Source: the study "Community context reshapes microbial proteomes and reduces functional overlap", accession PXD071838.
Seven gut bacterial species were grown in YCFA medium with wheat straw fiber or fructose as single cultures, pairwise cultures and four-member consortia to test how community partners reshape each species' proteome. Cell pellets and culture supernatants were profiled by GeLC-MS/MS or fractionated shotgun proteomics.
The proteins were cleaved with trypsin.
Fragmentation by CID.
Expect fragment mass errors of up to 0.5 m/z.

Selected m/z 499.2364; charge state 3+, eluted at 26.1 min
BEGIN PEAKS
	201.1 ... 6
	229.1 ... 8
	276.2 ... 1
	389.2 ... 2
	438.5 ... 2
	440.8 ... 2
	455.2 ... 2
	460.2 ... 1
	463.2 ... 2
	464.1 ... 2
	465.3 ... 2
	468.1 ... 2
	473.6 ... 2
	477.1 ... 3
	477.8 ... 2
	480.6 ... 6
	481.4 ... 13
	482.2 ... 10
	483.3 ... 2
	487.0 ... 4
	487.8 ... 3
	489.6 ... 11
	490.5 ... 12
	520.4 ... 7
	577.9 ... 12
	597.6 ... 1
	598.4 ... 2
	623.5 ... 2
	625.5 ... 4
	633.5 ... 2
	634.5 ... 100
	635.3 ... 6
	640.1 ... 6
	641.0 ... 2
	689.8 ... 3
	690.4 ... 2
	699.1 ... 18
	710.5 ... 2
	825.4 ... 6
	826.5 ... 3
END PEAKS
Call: VELDTSDSNMKEK
Confidence: 0.90
Chemical formula: C60H102N16O26S
Neutral mass: 1494.687 Da
Order not shown by the fragments: T5-N9, M10-K13
Annotated peaks:
* 201.1 = a2
* 229.1 = b2
* 481.4 = b9^2
* 520.4 = y9^2
* 577.9 = y10^2
* 634.5 = y11^2
* 699.1 = y12^2